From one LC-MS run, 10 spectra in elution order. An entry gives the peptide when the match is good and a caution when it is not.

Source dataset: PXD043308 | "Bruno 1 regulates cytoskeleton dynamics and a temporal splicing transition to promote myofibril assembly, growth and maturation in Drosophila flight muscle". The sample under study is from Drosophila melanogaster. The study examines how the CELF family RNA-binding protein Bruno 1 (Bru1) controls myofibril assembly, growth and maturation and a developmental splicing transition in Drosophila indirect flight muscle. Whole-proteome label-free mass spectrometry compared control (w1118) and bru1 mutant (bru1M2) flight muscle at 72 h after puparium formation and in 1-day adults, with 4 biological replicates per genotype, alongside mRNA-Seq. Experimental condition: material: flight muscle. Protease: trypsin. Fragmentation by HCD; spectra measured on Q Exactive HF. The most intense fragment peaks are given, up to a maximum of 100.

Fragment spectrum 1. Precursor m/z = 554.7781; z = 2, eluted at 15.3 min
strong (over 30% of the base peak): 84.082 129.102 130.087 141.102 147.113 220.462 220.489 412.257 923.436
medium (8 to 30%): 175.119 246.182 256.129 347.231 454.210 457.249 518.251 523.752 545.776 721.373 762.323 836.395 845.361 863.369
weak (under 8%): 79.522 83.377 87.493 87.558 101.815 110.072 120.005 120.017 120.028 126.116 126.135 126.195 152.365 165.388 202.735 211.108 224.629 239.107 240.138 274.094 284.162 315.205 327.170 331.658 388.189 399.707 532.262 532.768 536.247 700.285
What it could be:
  K(+57.02)SDGSTETVK (moderate)
  (+57.02)-KSDGSTETVK (very weak)
The fragments leave the site open.
Labelled peaks (top candidate): 147.113 is y1, 246.182 is y2, 347.231 is y3, 721.373 is y7, 836.395 is y8, 923.436 is y9, 388.189 is b3, 762.323 is b7, 863.369 is b8, 129.102 is y1-H2O, 130.087 is y1-NH3, 256.129 is b2-NH3, 845.361 is b8-H2O, 545.776 is parent-H2O 2+, 84.082 is imm(K-NH3)

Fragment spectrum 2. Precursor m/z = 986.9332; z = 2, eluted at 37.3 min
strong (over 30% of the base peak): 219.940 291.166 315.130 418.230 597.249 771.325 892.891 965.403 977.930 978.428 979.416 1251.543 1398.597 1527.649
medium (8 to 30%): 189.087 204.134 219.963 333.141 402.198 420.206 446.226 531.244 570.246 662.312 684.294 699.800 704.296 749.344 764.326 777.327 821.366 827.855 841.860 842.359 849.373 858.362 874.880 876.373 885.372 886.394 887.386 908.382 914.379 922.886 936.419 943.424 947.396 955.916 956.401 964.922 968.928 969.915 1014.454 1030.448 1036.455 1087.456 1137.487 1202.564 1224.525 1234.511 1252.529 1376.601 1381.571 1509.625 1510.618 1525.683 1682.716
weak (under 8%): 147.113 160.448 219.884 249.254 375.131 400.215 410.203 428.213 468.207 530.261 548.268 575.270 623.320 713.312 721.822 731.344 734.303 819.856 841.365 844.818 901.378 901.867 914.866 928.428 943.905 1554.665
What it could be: unidentified

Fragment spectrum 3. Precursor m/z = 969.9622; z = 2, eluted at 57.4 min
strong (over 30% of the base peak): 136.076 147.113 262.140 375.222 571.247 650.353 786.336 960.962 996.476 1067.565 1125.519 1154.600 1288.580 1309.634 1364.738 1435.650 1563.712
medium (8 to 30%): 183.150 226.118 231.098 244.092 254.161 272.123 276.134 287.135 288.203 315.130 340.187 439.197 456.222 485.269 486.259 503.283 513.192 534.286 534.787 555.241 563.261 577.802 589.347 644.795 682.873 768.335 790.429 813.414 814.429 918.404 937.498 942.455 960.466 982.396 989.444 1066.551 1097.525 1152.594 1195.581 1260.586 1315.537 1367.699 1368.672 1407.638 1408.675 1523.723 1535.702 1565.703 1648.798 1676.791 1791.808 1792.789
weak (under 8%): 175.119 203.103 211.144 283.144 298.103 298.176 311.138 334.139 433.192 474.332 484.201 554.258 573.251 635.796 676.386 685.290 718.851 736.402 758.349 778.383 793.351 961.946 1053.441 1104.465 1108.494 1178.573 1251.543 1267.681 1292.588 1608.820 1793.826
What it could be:
  RPSDDGGTPIEYFQIDK selected as M+1 (strong)
Mods: none; Chemical formula: C85H128N22O30; Bond coverage: 12 of 16
Labelled peaks: 147.113 is y1, 262.140 is y2, 375.222 is y3, 503.283 is y4, 650.353 is y5, 813.414 is y6, 942.455 is y7, 1152.594 is y9, 254.161 is b2, 456.222 is b4, 571.247 is b5, 685.290 is b7, 786.336 is b8, 996.476 is b10, 1125.519 is b11, 563.261 is b11 2+, 1288.580 is b12, 644.795 is b12 2+, 1435.650 is b13, 1563.712 is b14, 1676.791 is b15, 1791.808 is b16, 485.269 is y4-H2O, 486.259 is y4-NH3, 439.197 is b4-NH3, 433.192 is b9-H2O 2+, 1108.494 is b11-NH3, 554.258 is b11-H2O 2+, 1097.525 is a11, 1260.586 is a12, 1648.798 is a15, 960.466 is parent-H2O 2+, 183.150 is internal PI-CO, 211.144 is internal PI, 276.134 is internal FQ, 283.144 is internal YF-CO, 311.138 is internal YF, 340.187 is internal PIE, 136.076 is imm(Y), 960.962 is parent-H2O 2+ 13C

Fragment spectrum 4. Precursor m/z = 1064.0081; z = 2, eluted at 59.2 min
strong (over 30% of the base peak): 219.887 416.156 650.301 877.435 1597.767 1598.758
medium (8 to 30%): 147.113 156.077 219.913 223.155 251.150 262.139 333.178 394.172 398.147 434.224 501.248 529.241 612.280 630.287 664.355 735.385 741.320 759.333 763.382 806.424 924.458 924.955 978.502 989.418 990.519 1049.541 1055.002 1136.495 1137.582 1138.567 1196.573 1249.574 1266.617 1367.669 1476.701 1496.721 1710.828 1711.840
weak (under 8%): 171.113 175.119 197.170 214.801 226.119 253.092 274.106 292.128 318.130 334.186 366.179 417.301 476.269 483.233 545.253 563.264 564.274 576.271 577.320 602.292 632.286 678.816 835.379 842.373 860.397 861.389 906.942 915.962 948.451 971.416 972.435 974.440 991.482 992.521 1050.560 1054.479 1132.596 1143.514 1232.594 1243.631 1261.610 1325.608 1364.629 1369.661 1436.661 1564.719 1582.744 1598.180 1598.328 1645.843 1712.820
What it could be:
  YDHLTETEFINISETADK selected as M+1 (very strong)
Mods: none; Chemical formula: C93H140N22O35; Bond coverage: 16 of 17
Labelled peaks: 147.113 is y1, 262.139 is y2, 333.178 is y3, 434.224 is y4, 563.264 is y5, 650.301 is y6, 763.382 is y7, 877.435 is y8, 990.519 is y9, 1137.582 is y10, 1266.617 is y11, 1367.669 is y12, 1496.721 is y13, 1597.767 is y14, 1710.828 is y15, 924.458 is y16 2+, 416.156 is b3, 529.241 is b4, 630.287 is b5, 759.333 is b6, 989.418 is b8, 1136.495 is b9, 1249.574 is b10, 1476.701 is b12, 545.253 is y5-H2O, 632.286 is y6-H2O, 860.397 is y8-NH3, 398.147 is b3-H2O, 612.280 is b5-H2O, 741.320 is b6-H2O, 842.373 is b7-H2O, 971.416 is b8-H2O, 501.248 is a4, 602.292 is a5, 1055.002 is parent-NH3 2+, 223.155 is internal HL-CO, 251.150 is internal HL, 253.092 is internal DH, 318.130 is internal SET, 366.179 is internal DHL, 924.955 is y16 2+ 13C, 1598.758 is y14 13C, 1711.840 is y15 13C

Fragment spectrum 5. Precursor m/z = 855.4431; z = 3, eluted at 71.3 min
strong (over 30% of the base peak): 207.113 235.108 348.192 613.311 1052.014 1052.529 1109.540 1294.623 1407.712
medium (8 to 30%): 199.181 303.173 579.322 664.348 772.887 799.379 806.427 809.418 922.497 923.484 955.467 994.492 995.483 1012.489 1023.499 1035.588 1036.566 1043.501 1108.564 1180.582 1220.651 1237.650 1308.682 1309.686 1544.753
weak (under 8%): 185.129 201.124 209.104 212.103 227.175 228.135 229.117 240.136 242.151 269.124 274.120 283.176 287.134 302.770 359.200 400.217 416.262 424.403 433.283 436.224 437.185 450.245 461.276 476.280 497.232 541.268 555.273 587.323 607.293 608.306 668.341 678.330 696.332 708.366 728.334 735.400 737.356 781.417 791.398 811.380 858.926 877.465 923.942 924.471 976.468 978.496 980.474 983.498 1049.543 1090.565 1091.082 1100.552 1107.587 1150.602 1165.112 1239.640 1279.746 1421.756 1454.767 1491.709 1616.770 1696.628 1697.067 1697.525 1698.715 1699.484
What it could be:
  YALLGSLETAHLNAPGGVADYFQR selected as M+1 (very strong)
Mods: none; Chemical formula: C116H175N31O35; Bond coverage: 17 of 23
Labelled peaks: 303.173 is y2, 450.245 is y3, 613.311 is y4, 728.334 is y5, 799.379 is y6, 955.467 is y8, 1012.489 is y9, 1109.540 is y10, 555.273 is y10 2+, 1180.582 is y11, 1294.623 is y12, 1407.712 is y13, 1544.753 is y14, 772.887 is y14 2+, 858.926 is y16 2+, 1023.499 is y19 2+, 1052.014 is y20 2+, 1108.564 is y21 2+, 1165.112 is y22 2+, 235.108 is b2, 348.192 is b3, 461.276 is b4, 1454.767 is b14, 994.492 is y9-H2O, 1043.501 is y20-NH3 2+, 587.323 is b6-H2O, 207.113 is a2, 433.283 is a4, 185.129 is internal AL, 199.181 is internal LL-CO, 201.124 is internal SL, 209.104 is internal AH, 212.103 is internal PGG, 227.175 is internal LL, 228.135 is internal LN

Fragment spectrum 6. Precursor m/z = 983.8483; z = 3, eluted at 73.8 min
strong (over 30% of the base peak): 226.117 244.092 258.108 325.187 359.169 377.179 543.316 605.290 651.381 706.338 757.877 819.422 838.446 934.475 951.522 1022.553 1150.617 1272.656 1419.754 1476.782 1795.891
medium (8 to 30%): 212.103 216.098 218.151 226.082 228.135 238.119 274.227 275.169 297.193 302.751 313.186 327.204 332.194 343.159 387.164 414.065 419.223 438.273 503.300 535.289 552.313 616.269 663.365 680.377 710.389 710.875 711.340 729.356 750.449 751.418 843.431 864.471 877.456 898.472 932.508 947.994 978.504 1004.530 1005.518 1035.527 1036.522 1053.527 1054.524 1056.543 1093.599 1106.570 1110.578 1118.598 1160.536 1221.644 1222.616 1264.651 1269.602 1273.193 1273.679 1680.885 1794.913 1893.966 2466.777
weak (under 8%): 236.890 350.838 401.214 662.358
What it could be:
  EAGFPAGVINVVN(+0.98)GFGPTAGAAISAHPDIAK (weak)
  EAGFPAGVINVVNGFGPTAGAAISAHPDIAK selected as M+1 (very weak)
  EAGFPAGVIN(+0.98)VVNGFGPTAGAAISAHPDIAK (very weak)
The 1 Da shift has two readings: isotope or deamidation.
Labelled peaks (top candidate): 218.151 is y2, 543.316 is y5, 680.377 is y6, 751.418 is y7, 838.446 is y8, 951.522 is y9, 1022.553 is y10, 1093.599 is y11, 1150.617 is y12, 1221.644 is y13, 1419.754 is y15, 710.389 is y15 2+, 1476.782 is y16, 1680.885 is y18, 1795.891 is y19, 947.994 is y20 2+, 1054.524 is y22 2+, 1273.193 is y27 2+, 258.108 is b3, 729.356 is b8, 662.358 is y6-H2O, 1005.518 is y10-NH3, 1264.651 is y27-NH3 2+, 387.164 is b4-H2O, 711.340 is b8-H2O, 226.117 is internal PAG, 228.135 is internal IN, 313.186 is internal NVV, 325.187 is internal PAGV, 327.204 is internal VIN, 359.169 is internal GFGP, 438.273 is internal PAGVI, 552.313 is internal PAGVIN

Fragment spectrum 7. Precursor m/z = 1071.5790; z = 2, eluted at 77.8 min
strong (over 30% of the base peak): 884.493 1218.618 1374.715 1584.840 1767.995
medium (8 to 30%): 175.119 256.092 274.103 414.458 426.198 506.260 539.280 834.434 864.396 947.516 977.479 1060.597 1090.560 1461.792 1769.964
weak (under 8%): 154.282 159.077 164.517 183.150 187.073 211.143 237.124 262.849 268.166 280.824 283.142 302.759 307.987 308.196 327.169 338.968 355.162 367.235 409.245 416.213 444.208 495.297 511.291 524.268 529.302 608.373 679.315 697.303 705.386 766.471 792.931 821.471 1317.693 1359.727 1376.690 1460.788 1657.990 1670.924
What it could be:
  GESVPPITDAILLESATSLAR selected as M+2 (very strong)
Mods: none; Chemical formula: C93H158N24O33; Bond coverage: 11 of 20
Labelled peaks: 175.119 is y1, 705.386 is y7, 834.434 is y8, 947.516 is y9, 1060.597 is y10, 1359.727 is y13, 1460.788 is y14, 1670.924 is y16, 1767.995 is y17, 884.493 is y17 2+, 187.073 is b2, 274.103 is b3, 529.302 is y5-H2O, 256.092 is b3-H2O, 355.162 is b4-H2O, 159.077 is a2, 308.196 is internal PPI, 409.245 is internal PPIT, 524.268 is internal PPITD, 1461.792 is y14 13C
Likely co-fragmented peptide: LGSEGLPLGVQIIANFNQDR/2 at m/z 1071.07, with 444.208 is b5, 679.315 is y5, 864.396 is y7, 977.479 is y8, 1090.560 is y9, 1218.618 is y10, 1317.693 is y11, 1374.715 is y12, 1584.840 is y14

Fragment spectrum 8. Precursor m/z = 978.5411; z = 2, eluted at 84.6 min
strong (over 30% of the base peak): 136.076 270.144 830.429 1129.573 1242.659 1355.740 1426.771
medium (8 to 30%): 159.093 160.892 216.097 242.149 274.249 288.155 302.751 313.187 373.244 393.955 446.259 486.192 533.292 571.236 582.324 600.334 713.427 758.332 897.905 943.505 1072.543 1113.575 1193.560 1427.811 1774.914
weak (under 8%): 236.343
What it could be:
  SSLIQAILGELPAESGEIK selected as M+1 (very strong)
Mods: none; Chemical formula: C86H147N21O30; Bond coverage: 10 of 18
Labelled peaks: 446.259 is y4, 533.292 is y5, 830.429 is y8, 943.505 is y9, 1072.543 is y10, 1129.573 is y11, 1242.659 is y12, 1355.740 is y13, 1426.771 is y14, 288.155 is b3, 600.334 is b6, 713.427 is b7, 270.144 is b3-H2O, 582.324 is b6-H2O, 242.149 is internal IQ, 313.187 is internal IQA, 571.236 is internal PAESGE

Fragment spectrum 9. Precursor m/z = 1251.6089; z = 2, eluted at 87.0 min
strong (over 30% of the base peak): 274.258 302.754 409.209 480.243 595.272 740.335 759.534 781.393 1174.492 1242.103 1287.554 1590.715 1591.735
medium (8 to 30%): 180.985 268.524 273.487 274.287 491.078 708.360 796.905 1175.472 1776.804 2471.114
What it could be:
  QPSLADLSVFGVLSSMEGC(+57.02)QTFK selected as M+1 (weak)
Labelled peaks: 740.335 is y6, 1174.492 is y10, 1287.554 is y11, 1590.715 is y14, 1776.804 is y16, 409.209 is b4-NH3, 480.243 is b5-NH3, 595.272 is b6-NH3, 708.360 is b7-NH3, 1242.103 is parent-H2O 2+

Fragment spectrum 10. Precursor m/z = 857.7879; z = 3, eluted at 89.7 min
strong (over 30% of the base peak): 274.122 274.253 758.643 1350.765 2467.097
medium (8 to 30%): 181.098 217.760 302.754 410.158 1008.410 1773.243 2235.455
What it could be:
  IC(+57.02)VENNYDIVPTLMGIVLELHK selected as M+1 (weak)
Labelled peaks: 1350.765 is y12, 274.122 is b2, 1008.410 is b8